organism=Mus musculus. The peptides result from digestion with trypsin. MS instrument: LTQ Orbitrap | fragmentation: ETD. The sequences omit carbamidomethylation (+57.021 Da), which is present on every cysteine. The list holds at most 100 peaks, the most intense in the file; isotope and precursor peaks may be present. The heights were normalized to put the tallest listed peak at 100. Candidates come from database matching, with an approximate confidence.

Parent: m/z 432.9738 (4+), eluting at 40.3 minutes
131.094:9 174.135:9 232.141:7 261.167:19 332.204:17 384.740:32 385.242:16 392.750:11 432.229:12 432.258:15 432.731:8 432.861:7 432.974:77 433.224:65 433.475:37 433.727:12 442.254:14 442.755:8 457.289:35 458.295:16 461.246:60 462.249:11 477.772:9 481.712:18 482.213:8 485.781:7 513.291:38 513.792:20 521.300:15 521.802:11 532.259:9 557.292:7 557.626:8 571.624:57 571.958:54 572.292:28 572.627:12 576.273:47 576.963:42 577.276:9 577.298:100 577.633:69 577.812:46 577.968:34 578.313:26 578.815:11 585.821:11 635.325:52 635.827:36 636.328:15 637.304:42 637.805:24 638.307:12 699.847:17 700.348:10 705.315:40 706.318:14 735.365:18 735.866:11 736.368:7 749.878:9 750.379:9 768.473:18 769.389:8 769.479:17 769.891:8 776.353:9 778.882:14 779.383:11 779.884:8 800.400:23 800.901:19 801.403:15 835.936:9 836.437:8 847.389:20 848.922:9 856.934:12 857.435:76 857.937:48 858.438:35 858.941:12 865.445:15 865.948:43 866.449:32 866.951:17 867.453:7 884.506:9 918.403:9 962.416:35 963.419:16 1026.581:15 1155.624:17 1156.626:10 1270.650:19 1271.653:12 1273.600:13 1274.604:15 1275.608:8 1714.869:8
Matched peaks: z1 +K (131.094); z2 +T (232.141); z4 +KP (457.289); z7 +LPT (768.473); z7++ (384.740); z8++ +D (442.254); z9++ +A (477.772); z10++ +A (513.291); z12++ +DE (635.325); z13++ +E (699.847); z14++ +A (735.365); z15++ +S (778.882); c1 +R (174.135); c2 +S (261.167); c3 +A (332.204); c4 +E (461.246); c6 +DE (705.315); c7 +A (776.353); c9 +AD (962.416); c9++ (481.712); c12 +LPT (1273.600); c12++ (637.304); c14++ +KP (749.878); c15++ +T (800.400); z4+H (458.295); z7+H (769.479); z8+H (884.506); z10+H (1026.581); z11+H (1155.624); z12+H (1270.650); precursor++++ (432.974); precursor+++ (576.963); z7++ M+1 (385.242); precursor++++ M+1 (433.224); precursor++++ M+2 (433.475); precursor++++ M+3 (433.727); z8++ M+1 (442.755); c4 M+1 (462.249); c9++ M+1 (482.213); z10++ M+1 (513.792); z12++ M+1 (635.827); z12++ M+2 (636.328); c12++ M+1 (637.805); c12++ M+2 (638.307); z13++ M+1 (700.348); c6 M+1 (706.318); z14++ M+1 (735.866); z14++ M+2 (736.368); c14++ M+1 (750.379); z15++ M+1 (779.383); z15++ M+2 (779.884); c15++ M+1 (800.901); c15++ M+2 (801.403); c9 M+1 (963.419); z11+H M+1 (1156.626); z12+H M+1 (1271.653); c12 M+1 (1274.604); c12 M+2 (1275.608)
Interpretation: RSAEDEAADLPTKPTK
Certainty: 99%
Could also be: nothing close
Formula: C72H121N21O28; Calculated mass: 1727.8690 Da; Precursor error: -1.7 ppm; Share of listed intensity explained: 55%; Bonds covered: 11 of 15; From protein: PEST proteolytic signal-containing nuclear protein (Pcnp, Q6P8I4); Location: 52-67; Measured neutral mass: 1727.866 Da